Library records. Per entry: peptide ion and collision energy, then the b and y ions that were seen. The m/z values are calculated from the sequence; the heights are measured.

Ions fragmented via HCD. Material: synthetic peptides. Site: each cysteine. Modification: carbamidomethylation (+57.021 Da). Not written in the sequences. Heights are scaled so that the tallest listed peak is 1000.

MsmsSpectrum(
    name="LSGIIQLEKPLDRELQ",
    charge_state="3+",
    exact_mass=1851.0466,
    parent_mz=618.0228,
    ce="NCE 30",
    peak_mz=[147.076, 201.123, 258.145, 371.229, 435.738, 499.785, 545.304, 564.306, 612.372, 620.848, 654.382, 660.331, 684.878, 741.420, 773.415, 796.954, 797.962, 826.473, 869.989, 870.468, 998.563, 1127.605, 1240.690, 1368.748],
    i=[40, 200, 150, 90, 40, 30, 70, 20, 50, 80, 30, 30, 140, 390, 20, 30, 50, 590, 670, 1000, 80, 80, 50, 20],
    ion=["y1", "b2", "b3", "b4", "y7++", "y8++", "y4", "y9++", "b6", "y10++", "b12++", "y5", "y11++", "y12++", "y6", "b14++", "y13++", "y14++", "y15++", "y7", "y8", "y9", "y10", "y11"]
)

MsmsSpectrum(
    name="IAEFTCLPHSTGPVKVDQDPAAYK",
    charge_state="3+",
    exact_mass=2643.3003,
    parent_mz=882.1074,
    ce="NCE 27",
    peak_mz=[147.113, 185.128, 310.176, 314.171, 381.213, 452.250, 461.239, 549.303, 562.287, 567.793, 664.330, 665.854, 694.364, 722.318, 744.888, 788.404, 792.389, 819.919, 835.402, 856.934, 869.453, 905.460, 907.416, 926.967, 962.002, 1006.484, 1042.017, 1048.510, 1069.514, 1092.541, 1132.554, 1134.579, 1166.076, 1168.073, 1230.597, 1257.593, 1266.115, 1314.615, 1330.700, 1387.722, 1488.769, 1510.736, 1575.801],
    i=[70, 480, 140, 380, 90, 20, 80, 850, 50, 80, 30, 20, 40, 80, 60, 120, 100, 20, 60, 100, 40, 1000, 160, 30, 160, 130, 320, 130, 20, 420, 20, 60, 260, 10, 200, 30, 130, 20, 20, 30, 30, 20, 30],
    ion=["y1", "b2", "y2", "b3", "y3", "y4", "b4", "y5", "b5", "y10++", "y6", "y12++", "y13++", "b6", "y14++", "y15++", "y7", "b15++", "b7", "y16++", "b16++", "y17++", "y8", "b17++", "y18++", "y9", "y19++", "b19++", "b9", "y20++", "b21++", "y10", "y21++", "b22++", "y22++", "b11", "y23++", "b12", "y12", "y13", "y14", "b14", "y15"]
)

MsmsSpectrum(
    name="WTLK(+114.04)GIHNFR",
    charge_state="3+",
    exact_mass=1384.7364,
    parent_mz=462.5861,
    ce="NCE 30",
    peak_mz=[175.119, 287.148, 288.134, 322.187, 372.201, 436.230, 493.270, 549.812, 573.289, 600.336, 686.373, 743.395, 985.533],
    i=[110, 220, 70, 90, 120, 450, 570, 490, 650, 480, 120, 1000, 180],
    ion=["y1", "y4++", "b2", "y2", "y6++", "y3", "y7++", "y8++", "y4", "y9++", "y5", "y6", "y7"]
)

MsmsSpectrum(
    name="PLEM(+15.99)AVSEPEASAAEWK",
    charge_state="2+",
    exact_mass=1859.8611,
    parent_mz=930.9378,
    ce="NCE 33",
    peak_mz=[147.113, 211.144, 333.192, 340.187, 462.235, 487.222, 533.272, 558.259, 559.262, 604.309, 657.328, 691.341, 744.360, 762.378, 873.402, 988.473, 1117.516, 1204.548, 1303.616, 1374.654],
    i=[86, 379, 293, 483, 69, 396, 293, 379, 52, 86, 293, 224, 52, 172, 207, 1000, 86, 707, 241, 155],
    ion=["y1", "b2", "y2", "b3", "y3", "b4", "y4", "b5", "y10++", "y5", "b6", "y6", "b7", "y7", "b8", "y9", "y10", "y11", "y12", "y13"]
)

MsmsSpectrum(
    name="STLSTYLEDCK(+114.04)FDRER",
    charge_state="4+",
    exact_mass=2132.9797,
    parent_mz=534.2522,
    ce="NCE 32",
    peak_mz=[175.119, 189.087, 230.635, 302.171, 304.162, 361.683, 460.263, 482.752, 494.565, 548.919, 562.767, 620.280, 653.314, 684.802, 741.344, 822.875, 873.399, 916.915],
    i=[80, 240, 10, 30, 30, 20, 110, 30, 20, 10, 410, 480, 20, 1000, 820, 490, 320, 380],
    ion=["y1", "b2", "y3++", "b3", "y2", "y5++", "y3", "y6++", "y10+++", "y11+++", "y7++", "y8++", "b6", "y9++", "y10++", "y11++", "y12++", "y13++"]
)

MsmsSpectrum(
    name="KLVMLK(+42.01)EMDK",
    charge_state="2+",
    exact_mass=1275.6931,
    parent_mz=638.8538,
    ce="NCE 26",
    peak_mz=[147.113, 242.186, 262.140, 341.255, 393.180, 468.730, 472.295, 518.264, 522.223, 585.379, 692.328, 755.485, 805.412, 884.527, 936.453, 1015.568, 1035.521, 1130.595, 1148.605],
    i=[130, 190, 110, 220, 100, 20, 100, 20, 120, 120, 270, 70, 300, 90, 650, 70, 1000, 160, 550],
    ion=["y1", "b2", "y2", "b3", "y3", "y7++", "b4", "y8++", "y4", "b5", "y5", "b6", "y6", "b7", "y7", "b8", "y8", "b9", "y9"]
)

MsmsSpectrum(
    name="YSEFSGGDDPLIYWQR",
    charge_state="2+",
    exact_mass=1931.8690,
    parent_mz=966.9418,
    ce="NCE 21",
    peak_mz=[175.119, 251.103, 303.178, 380.145, 489.257, 527.214, 614.246, 652.320, 671.267, 703.839, 728.289, 765.404, 777.373, 841.894, 843.316, 878.488, 885.410, 958.342, 975.541, 1090.568, 1168.479, 1205.595, 1262.616, 1281.563, 1319.638, 1406.670, 1444.627, 1553.738, 1630.706],
    i=[100, 50, 150, 150, 410, 110, 70, 1000, 40, 20, 20, 140, 70, 70, 80, 10, 20, 160, 330, 110, 60, 50, 90, 240, 210, 210, 70, 60, 20],
    ion=["y1", "b2", "y2", "b3", "y3", "b4", "b5", "y4", "b6", "y12++", "b7", "y5", "y13++", "y14++", "b8", "y6", "y15++", "b9", "y7", "y8", "b11", "y9", "y10", "b12", "y11", "y12", "b13", "y13", "b14"]
)

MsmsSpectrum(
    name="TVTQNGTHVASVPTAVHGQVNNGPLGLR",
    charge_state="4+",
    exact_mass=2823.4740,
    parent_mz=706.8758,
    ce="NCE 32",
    peak_mz=[175.119, 201.123, 288.203, 302.171, 345.224, 543.966, 548.773, 555.361, 612.383, 631.342, 680.876, 708.387, 716.394, 726.426, 761.077, 766.918, 799.091, 815.445, 840.469, 864.979, 875.460, 908.495, 939.537, 944.013, 993.548, 1062.077, 1067.596, 1096.538, 1124.617, 1141.112, 1261.676, 1360.744, 1431.781, 1532.829, 1629.882],
    i=[169, 596, 45, 56, 79, 22, 34, 79, 135, 652, 79, 101, 79, 112, 45, 67, 202, 955, 292, 90, 1000, 180, 214, 416, 191, 112, 135, 34, 865, 34, 405, 79, 22, 34, 101],
    ion=["y1", "b2", "y2", "b3", "y3", "y16+++", "b11++", "y5", "y6", "y12++", "y13++", "y21+++", "y14++", "y7", "y23+++", "y15++", "y24+++", "y16++", "y8", "y17++", "y26+++", "y18++", "y9", "y19++", "y20++", "y21++", "y10", "b11", "y11", "y23++", "y12", "y13", "y14", "y15", "y16"]
)

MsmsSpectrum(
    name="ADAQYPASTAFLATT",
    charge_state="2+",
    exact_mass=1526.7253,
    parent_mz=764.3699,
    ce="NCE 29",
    peak_mz=[120.066, 187.071, 221.113, 258.108, 292.150, 386.167, 405.234, 549.230, 552.303, 717.320, 724.388, 804.352, 905.400, 976.437, 979.509, 1123.505, 1142.573, 1236.589, 1307.627],
    i=[230, 370, 1000, 410, 60, 920, 50, 990, 50, 70, 30, 60, 70, 270, 550, 360, 70, 80, 50],
    ion=["y1", "b2", "y2", "b3", "y3", "b4", "y4", "b5", "y5", "b7", "y7", "b8", "b9", "b10", "y10", "b11", "y11", "b12", "b13"]
)

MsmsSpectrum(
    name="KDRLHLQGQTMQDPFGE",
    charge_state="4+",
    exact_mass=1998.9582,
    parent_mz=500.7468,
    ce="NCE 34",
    peak_mz=[148.060, 205.082, 244.129, 325.690, 352.150, 359.537, 382.232, 393.219, 400.230, 446.262, 449.203, 474.772, 513.314, 517.928, 538.802, 550.279, 564.230, 589.325, 650.373, 654.846, 718.875, 763.457, 776.388, 891.516],
    i=[1000, 560, 40, 20, 50, 40, 20, 80, 30, 130, 230, 100, 20, 50, 400, 30, 30, 540, 80, 260, 90, 60, 470, 40],
    ion=["y1", "y2", "b2", "b5++", "y3", "b9+++", "b6++", "b10+++", "b3", "b7++", "y4", "b8++", "b4", "b13+++", "b9++", "b14+++", "y5", "b10++", "b5", "b11++", "b12++", "b6", "b13++", "b7"]
)

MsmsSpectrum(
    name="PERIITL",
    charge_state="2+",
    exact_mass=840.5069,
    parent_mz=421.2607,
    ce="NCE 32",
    peak_mz=[132.102, 227.103, 233.150, 248.648, 305.190, 355.713, 383.204, 496.288, 609.372, 615.419, 710.420, 744.461],
    i=[700, 60, 660, 340, 360, 170, 790, 1000, 960, 240, 300, 600],
    ion=["y1", "b2", "y2", "b4++", "b5++", "b6++", "b3", "b4", "b5", "y5", "b6", "y6"]
)

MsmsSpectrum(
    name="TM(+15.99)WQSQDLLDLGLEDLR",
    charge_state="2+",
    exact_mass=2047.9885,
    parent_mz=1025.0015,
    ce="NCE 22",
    peak_mz=[175.119, 249.090, 288.203, 403.230, 435.170, 532.273, 563.228, 645.357, 650.260, 702.378, 778.319, 815.462, 893.346, 900.960, 930.489, 1006.430, 1043.573, 1119.514, 1156.657, 1234.541, 1271.684, 1347.625, 1399.743, 1486.775, 1614.833],
    i=[304, 478, 275, 275, 217, 406, 420, 188, 101, 1000, 130, 391, 87, 203, 783, 159, 377, 217, 159, 130, 275, 145, 72, 261, 72],
    ion=["y1", "b2", "y2", "y3", "b3", "y4", "b4", "y5", "b5", "y6", "b6", "y7", "b7", "y15++", "y8", "b8", "y9", "b9", "y10", "b10", "y11", "b11", "y12", "y13", "y14"]
)

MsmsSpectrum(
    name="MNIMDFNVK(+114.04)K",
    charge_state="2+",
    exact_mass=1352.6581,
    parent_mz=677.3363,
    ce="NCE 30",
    peak_mz=[147.113, 246.091, 359.175, 389.251, 488.319, 498.253, 554.795, 602.362, 605.242, 611.816, 749.430, 864.457, 965.422, 995.498, 1108.582, 1222.625],
    i=[60, 1000, 310, 270, 90, 20, 40, 110, 30, 20, 210, 480, 10, 660, 240, 60],
    ion=["y1", "b2", "b3", "y2", "y3", "y7++", "y8++", "y4", "b5", "y9++", "y5", "y6", "b8", "y7", "y8", "y9"]
)